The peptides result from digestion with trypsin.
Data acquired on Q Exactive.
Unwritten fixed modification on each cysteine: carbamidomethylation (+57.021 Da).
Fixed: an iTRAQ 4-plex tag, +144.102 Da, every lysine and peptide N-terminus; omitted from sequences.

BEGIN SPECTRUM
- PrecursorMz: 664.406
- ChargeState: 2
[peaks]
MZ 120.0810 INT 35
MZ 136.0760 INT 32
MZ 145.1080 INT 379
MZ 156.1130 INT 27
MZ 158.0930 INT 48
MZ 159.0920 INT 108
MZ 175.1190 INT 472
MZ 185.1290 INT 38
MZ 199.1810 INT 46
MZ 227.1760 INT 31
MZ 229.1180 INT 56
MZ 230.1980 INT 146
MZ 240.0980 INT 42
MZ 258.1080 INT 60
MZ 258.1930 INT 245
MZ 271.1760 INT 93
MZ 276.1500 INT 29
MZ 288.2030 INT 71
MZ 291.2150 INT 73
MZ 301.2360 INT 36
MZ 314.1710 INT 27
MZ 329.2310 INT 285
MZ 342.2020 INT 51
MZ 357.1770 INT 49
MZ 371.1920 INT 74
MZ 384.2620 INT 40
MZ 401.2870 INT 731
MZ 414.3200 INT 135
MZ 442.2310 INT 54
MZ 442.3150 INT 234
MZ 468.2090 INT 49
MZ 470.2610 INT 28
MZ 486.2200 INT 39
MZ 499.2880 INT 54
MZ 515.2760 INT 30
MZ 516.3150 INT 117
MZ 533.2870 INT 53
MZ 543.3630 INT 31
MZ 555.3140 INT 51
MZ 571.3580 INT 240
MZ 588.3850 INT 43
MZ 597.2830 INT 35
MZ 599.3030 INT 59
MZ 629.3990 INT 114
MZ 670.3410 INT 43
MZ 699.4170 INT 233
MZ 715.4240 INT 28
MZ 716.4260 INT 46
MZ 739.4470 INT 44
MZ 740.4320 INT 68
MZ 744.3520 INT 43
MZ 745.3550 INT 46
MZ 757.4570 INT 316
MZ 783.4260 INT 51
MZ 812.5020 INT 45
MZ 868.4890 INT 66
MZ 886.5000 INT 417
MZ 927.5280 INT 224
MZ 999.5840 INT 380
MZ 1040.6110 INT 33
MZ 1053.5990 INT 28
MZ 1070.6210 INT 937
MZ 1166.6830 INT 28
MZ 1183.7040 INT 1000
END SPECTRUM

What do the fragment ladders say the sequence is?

The neutral mass of the precursor (m/z 664.406, 2+) is 1326.797 Da.

y ions, from the C-terminus, starting at water plus a proton (19.018):
y1 175.1190: +156.1012 = R
y2 288.2030: +113.0840 = L/I
y3 401.2870: +113.0840 = L/I
y4 516.3150: +115.0280 = D
y5 629.3990: +113.0840 = L/I
y6 757.4570: +128.0580 = Q
y7 886.5000: +129.0430 = E
y8 999.5840: +113.0840 = L/I
y9 1070.6210: +71.0370 = A
Beyond the last y ion, up to the whole peptide (MH+): 257.18 = L/I with the terminal +144.10

b series, reading in from the N-terminus, initial value a proton (1.007):
b1 258.1930: +257.1857 = L/I with the terminal +144.10
b2 329.2310: +71.0380 = A
b3 442.3150: +113.0840 = L/I
b4 571.3580: +129.0430 = E
b5 699.4170: +128.0590 = Q
b6 812.5020: +113.0850 = L/I
b7 927.5280: +115.0260 = D
b8 1040.6110: +113.0830 = L/I
(MH+ - H2O) less the final b ion: 269.18 = tentatively L/I + R, order unknown

The peptide in the match is LALEQIDLIR, at 1326.799 Da by calculation. The mass differences alone cannot distinguish L from I.

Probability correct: 0.99
Fragment ions: 145.1080 = cleaved tag | 158.0930 = y(1)-NH3+ | 175.1190 = y(1)+ | 185.1290 = AL internal | 199.1810 = LI-CO internal | 227.1760 = LI internal | 229.1180 = ID internal | 230.1980 = a(1)+ | 240.0980 = EQ-H2O internal | 258.1080 = EQ internal | 258.1930 = b(1)+ | 271.1760 = y(2)-NH3+ | 288.2030 = y(2)+ | 301.2360 = a(2)+ | 314.1710 = ALE internal | 329.2310 = b(2)+ | 342.2020 = IDL internal | 357.1770 = QID internal | 371.1920 = LEQ internal | 384.2620 = y(3)-NH3+ | 401.2870 = y(3)+ | 414.3200 = a(3)+ | 442.2310 = ALEQ internal | 442.3150 = b(3)+ | 470.2610 = QIDL internal | 486.2200 = EQID internal | 499.2880 = y(4)-NH3+ | 516.3150 = y(4)+ | 543.3630 = a(4)+ | 571.3580 = b(4)+ | 629.3990 = y(5)+ | 699.4170 = b(5)+ | 739.4470 = y(6)-H2O+ | 740.4320 = y(6)-NH3+ | 757.4570 = y(6)+ | 812.5020 = b(6)+ | 868.4890 = y(7)-H2O+ | 886.5000 = y(7)+ | 927.5280 = b(7)+ | 999.5840 = y(8)+ | 1040.6110 = b(8)+ | 1053.5990 = y(9)-NH3+ | 1070.6210 = y(9)+